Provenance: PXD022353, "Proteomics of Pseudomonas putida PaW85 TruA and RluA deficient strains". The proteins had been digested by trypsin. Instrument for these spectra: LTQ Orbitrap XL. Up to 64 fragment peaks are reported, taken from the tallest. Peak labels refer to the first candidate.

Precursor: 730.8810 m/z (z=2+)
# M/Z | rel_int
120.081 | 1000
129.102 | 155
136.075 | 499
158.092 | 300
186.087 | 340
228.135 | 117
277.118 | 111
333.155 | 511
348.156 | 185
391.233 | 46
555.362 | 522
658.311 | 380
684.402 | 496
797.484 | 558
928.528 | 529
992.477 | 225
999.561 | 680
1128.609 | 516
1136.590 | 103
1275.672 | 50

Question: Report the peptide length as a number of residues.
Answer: It contains 13 residues.

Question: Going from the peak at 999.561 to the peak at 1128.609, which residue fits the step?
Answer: A residue mass of 129.043, that of glutamate (E), matches the observed gap of 129.048.

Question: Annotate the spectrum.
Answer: 555.36 is y5, 684.40 is y6 +E, 797.48 is y7 +I, 928.53 is y8 +M, 999.56 is y9 +A, 1128.61 is y10 +E, 1275.67 is y11 +F, 186.09 is b2 +NA, 333.16 is b3 +F, 158.09 is a2, 277.12 is internal FE, 348.16 is internal AFE, 120.08 is F immonium

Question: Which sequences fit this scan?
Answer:
* NAFEAMIEPLVAR [confident]

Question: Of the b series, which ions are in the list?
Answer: b2 and b3.

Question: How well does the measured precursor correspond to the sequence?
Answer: The expected m/z is 730.8819, making the error -1.3 ppm.

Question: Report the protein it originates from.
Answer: Chaperone protein HscA homolog (hscA, Q88PK4), residues 298 to 310.